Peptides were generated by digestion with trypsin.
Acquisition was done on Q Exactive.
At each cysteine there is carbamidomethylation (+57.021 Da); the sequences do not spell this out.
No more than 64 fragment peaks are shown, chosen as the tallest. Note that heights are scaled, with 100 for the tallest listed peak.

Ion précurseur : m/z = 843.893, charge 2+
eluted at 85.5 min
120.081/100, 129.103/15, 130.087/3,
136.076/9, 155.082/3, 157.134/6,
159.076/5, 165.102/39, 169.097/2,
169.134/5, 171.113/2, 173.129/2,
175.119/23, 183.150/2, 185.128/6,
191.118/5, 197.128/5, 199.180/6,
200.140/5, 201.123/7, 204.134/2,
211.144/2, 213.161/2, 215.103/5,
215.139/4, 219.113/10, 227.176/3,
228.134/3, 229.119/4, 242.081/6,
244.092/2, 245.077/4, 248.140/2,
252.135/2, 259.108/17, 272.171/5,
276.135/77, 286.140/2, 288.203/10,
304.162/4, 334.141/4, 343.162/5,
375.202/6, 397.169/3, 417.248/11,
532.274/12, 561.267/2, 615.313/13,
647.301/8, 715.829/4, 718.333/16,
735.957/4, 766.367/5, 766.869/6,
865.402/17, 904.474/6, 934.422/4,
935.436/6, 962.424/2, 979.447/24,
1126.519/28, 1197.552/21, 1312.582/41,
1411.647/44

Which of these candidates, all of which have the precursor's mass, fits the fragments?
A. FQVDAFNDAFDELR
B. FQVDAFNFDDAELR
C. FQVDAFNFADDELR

(C)
Per candidate, the matched b and y ions number 13 for A, 13 for B and 15 for C.

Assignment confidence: 0.99
Peaks accounted for: Imm-F 120.081 | y1 175.119 | int. AF-CO 191.118 | int. QV-CO 200.140 | int. VD 215.103 | int. AF 219.113 | int. QV 228.134 | int. DE 245.077 | a2 248.140 | b2-NH3 259.108 | b2 276.135 | int. VDA 286.140 | y2 288.203 | int. DAF 334.141 | int. QVD 343.162 | b3 375.202 | y3 417.248 | y4 532.274 | b5 561.267 | y5 647.301 | y6 718.333 | y7 865.402 | y8-NH3 962.424 | y8 979.447 | y9 1126.519 | y10 1197.552 | y11 1312.582 | y12 1411.647